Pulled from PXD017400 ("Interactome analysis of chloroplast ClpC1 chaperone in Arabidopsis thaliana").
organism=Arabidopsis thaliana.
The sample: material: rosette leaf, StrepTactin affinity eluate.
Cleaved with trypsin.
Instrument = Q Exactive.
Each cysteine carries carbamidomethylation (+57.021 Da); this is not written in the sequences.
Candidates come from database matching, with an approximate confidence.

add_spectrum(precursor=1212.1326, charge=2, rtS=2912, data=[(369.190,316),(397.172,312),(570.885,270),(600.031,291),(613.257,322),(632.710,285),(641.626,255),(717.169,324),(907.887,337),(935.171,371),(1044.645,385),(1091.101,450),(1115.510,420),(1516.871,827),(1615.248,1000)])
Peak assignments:
1044.645  y10
1516.871  y14
397.172  b4
613.257  b6
Interpretation: (pyro)-QADVESFFSQEKPVYVILAAAK (60%); else something unlisted (40%)
Measured neutral mass: 2422.251 Da